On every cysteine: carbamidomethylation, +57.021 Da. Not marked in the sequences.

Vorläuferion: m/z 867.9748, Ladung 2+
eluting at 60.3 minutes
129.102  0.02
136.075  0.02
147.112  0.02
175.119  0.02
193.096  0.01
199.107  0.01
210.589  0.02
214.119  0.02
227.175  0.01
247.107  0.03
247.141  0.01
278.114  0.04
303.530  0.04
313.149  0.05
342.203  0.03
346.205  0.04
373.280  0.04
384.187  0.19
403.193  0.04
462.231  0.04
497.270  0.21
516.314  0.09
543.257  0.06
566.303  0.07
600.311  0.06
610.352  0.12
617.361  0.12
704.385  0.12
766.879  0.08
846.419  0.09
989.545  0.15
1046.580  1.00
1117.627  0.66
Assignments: a2 129.10, Y immonium 136.08, y1 147.11, b3 214.12, GYG internal 278.11, y4 346.21, y6 516.31, b7-H2O 600.31, y7 617.36, y8 704.39, y11 989.55, y12 1046.58, y13 1117.63
Best candidate: GVGYGALAGTALSTGLGAAK
Probability correct: 90%
Modified residues: none | Molecular formula: C76H127N21O25 | Theoretical neutral mass: 1733.9312 Da | Precursor error: +2.2 ppm | Explained intensity: 67% | Backbone bonds with an ion: 9 of 19 | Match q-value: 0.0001 | Protein: Uncharacterized protein (CHLRE_02g143567v5, A0A2K3E4L7) | Species: Chlamydomonas reinhardtii | Observed mass: 1733.935 Da | Order not fixed by the main ion series: G1-G3, Y4-L7, T10-L12, G15-L16, G17-A19

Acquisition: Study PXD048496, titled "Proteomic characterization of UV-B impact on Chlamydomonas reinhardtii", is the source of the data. Organism: Chlamydomonas reinhardtii. Sample conditions: material: cells, membrane-enriched pellet; treatment: control (UV-B blocked); time: 16 h; medium: High Salt Medium. Proteins were subjected to digestion with trypsin. Data acquired on Q Exactive HF.